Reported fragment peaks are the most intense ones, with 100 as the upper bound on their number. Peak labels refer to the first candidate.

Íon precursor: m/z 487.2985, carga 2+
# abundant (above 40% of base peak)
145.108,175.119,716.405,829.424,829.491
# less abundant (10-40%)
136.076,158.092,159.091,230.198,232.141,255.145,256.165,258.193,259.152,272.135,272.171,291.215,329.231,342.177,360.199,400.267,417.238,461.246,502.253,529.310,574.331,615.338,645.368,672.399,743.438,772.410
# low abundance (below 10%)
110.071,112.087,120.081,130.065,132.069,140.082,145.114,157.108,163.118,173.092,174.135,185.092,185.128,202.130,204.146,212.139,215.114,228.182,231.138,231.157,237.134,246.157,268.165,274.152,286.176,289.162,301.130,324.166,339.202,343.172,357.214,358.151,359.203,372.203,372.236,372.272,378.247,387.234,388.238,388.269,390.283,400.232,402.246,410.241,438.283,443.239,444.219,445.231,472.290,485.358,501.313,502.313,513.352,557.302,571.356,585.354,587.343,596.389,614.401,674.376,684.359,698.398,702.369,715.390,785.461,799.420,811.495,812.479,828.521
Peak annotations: 112.09 = R-NH3 immonium, 145.11 = whole tag, 157.11 = y1-H2O, 158.09 = y1-NH3, 175.12 = y1, 215.11 = y2-NH3, 230.20 = a1, 232.14 = y2, 256.17 = int(AAL), 258.19 = b1, 268.17 = int(ALT-H2O), 272.14 = y3-NH3, 286.18 = int(ALT), 289.16 = y3, 329.23 = b2, 343.17 = y4-NH3, 357.21 = int(AALT), 360.20 = y4, 372.27 = a3, 400.27 = b3, 443.24 = y5-H2O, 444.22 = y5-NH3, 461.25 = y5, 485.36 = a4, 513.35 = b4, 557.30 = y6-NH3, 574.33 = y6, 596.39 = b5-H2O, 614.40 = b5, 645.37 = y7, 698.40 = y8-H2O, 716.41 = y8
Proposed sequence: [iTRAQ4plex]-LAALTAGGR (firm, 99%)
Modifications: an iTRAQ 4-plex tag on the N-terminus; Formula: C39[13C]3H76N13[15N]O12; Intensity explained: 42%; Cleavages seen: 8 of 8; Protein: Carnitine O-palmitoyltransferase 1, muscle isoform (Cpt1b, Q924X2); Protein positions: 381-389; Observed mass: 972.582 Da

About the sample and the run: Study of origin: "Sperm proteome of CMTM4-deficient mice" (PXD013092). Sample: Mus musculus. The sample: material: sperm; itraq mix: Cmtm4 knockout and wild type. The digestion used trypsin. Instrument for these spectra: Q Exactive.